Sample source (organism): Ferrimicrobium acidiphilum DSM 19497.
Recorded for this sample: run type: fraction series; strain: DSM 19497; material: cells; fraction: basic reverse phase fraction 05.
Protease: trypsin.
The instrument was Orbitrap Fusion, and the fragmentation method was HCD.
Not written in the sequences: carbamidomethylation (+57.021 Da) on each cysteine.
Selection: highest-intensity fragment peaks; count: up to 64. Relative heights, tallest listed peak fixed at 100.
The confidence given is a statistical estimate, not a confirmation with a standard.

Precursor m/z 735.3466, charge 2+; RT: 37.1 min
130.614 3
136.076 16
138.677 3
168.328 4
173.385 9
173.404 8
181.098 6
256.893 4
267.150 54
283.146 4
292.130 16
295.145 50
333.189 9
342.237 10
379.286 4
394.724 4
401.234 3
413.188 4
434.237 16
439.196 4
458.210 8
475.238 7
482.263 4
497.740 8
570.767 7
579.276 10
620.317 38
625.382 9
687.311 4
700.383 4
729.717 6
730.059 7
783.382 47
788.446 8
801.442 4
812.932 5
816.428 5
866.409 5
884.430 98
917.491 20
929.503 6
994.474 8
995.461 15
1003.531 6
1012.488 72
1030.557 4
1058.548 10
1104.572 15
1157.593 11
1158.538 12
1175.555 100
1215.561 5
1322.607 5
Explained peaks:
m/z 333.189: y3 +GTR
m/z 434.237: y4 +T
m/z 620.317: y5 +W
m/z 783.382: y6 +Y
m/z 884.430: y7 +T
m/z 1012.488: y8 +Q
m/z 1175.555: y9 +Y
m/z 295.145: b2 +FF
m/z 458.210: b3 +Y
m/z 687.311: b5 +QT
m/z 994.474: y8-H2O
m/z 995.461: y8-NH3
m/z 497.740: y8-H2O^2+
m/z 579.276: y9-H2O^2+
m/z 267.150: a2
m/z 292.130: int. YQ
m/z 439.196: int. FYQ
m/z 136.076: immonium Y
Match: FFYQTYWTGTR - secure, 99%
Modified residues: none; Molecular formula: C72H92N16O18; Explained intensity: 71%; Backbone bonds with an ion: 7 of 10; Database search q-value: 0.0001; From protein: L-lactate dehydrogenase [cytochrome] (lldD, A0A0D8FUI1); Organism: Ferrimicrobium acidiphilum; Neutral mass: 1468.679 Da